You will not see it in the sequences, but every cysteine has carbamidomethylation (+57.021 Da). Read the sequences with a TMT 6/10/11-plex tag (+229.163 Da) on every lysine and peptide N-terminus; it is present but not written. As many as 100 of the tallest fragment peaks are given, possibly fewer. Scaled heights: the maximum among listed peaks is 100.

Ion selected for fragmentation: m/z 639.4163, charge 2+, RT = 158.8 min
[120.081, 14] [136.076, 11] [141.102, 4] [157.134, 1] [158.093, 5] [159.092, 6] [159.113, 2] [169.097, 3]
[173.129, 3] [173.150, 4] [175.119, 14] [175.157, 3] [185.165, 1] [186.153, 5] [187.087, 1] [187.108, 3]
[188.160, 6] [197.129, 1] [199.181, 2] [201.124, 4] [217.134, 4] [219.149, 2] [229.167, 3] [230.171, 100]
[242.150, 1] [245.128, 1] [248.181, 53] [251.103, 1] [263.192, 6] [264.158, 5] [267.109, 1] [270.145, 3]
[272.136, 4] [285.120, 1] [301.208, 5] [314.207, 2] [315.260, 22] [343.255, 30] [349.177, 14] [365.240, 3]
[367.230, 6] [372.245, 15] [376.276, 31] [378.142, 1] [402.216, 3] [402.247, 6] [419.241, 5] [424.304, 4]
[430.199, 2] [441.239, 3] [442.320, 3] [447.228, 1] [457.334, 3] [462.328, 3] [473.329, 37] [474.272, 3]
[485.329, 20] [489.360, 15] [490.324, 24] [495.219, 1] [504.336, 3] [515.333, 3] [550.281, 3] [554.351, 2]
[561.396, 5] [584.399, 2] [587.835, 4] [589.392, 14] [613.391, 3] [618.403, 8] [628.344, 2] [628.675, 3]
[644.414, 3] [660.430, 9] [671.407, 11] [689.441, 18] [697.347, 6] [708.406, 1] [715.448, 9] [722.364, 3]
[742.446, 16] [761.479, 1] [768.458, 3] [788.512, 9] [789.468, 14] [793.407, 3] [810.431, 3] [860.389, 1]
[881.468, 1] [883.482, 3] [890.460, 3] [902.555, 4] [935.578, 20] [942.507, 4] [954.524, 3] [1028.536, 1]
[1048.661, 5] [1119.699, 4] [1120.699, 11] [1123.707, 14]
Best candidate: IFVAELK
Estimated confidence: very strong, 99%
Other candidates: none
Mods: only the fixed ones; Formula: C56[13C]8H106N10[15N]2O14; Calculated monoisotopic mass: 1276.8161 Da; Precursor mass error: +1.6 ppm; Bond coverage: 6 of 6; Protein: 3'-5' exoribonuclease HELZ2 (HELZ2, Q9BYK8); Location: 1473-1479; Protein's organism: Homo sapiens; Neutral mass: 1276.818 Da
Fragment annotation:
376.28,y(1)
489.36,y(2)
618.40,y(3)
689.44,y(4)
788.51,y(5)
935.58,y(6)
343.26,b(1)
490.32,b(2)
589.39,b(3)
660.43,b(4)
789.47,b(5)
902.56,b(6)
315.26,a(1)
462.33,a(2)
561.40,a(3)
761.48,a(5)
447.23,FVAE internal
120.08,immonium F
230.17,whole tag

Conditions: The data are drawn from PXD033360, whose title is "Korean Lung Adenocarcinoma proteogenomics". This one is from Homo sapiens. Recorded for this sample: material: lung tissue; clinical group: never-smoker lung adenocarcinoma without EGFR or ALK alteration; extract: tryptic peptides, high-pH reversed-phase fraction, global proteome; fraction: 24. The proteins had been digested by trypsin. These are HCD spectra acquired on Q Exactive.